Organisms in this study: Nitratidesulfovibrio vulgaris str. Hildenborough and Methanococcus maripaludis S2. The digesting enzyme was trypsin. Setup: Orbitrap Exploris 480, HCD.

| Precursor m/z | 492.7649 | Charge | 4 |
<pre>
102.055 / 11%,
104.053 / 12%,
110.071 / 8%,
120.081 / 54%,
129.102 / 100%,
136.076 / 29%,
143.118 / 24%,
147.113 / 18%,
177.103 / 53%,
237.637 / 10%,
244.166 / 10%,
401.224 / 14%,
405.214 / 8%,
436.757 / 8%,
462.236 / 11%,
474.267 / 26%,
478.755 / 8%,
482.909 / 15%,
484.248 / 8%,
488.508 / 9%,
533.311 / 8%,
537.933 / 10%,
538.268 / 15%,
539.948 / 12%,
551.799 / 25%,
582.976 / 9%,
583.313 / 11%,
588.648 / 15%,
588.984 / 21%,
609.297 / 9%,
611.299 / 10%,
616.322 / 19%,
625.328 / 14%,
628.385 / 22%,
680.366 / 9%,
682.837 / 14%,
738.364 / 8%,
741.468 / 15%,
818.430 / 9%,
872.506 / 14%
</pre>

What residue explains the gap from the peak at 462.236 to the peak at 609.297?
Taking the difference yields 147.061, in agreement with phenylalanine (F), residue mass 147.068.

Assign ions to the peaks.
147.11  y1
244.17  y2
628.39  y5
741.47  y6
872.51  y7
436.76  y7++
551.80  y9++
616.32  y10++
680.37  y11++
818.43  y13++
588.65  y14+++
462.24  b4
609.30  b5
484.25  b8++
537.93  b13+++
129.10  y1-H2O
177.10  a2
488.51  precursor-NH3++++
405.21  int(FKE)
533.31  int(KEFK)
102.06  Imm-E
104.05  Imm-M
120.08  Imm-F
538.27  b13+++ isotope
588.98  y14+++ isotope

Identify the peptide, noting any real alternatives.
#1 GFKEFKETEMIDRLPK (confident, 99%)

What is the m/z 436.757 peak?
mz=436.757; ion=y7++; description=the last 7 residues (MIDRLPK), charge 2+

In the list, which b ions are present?
b4, b5, b8 and b13.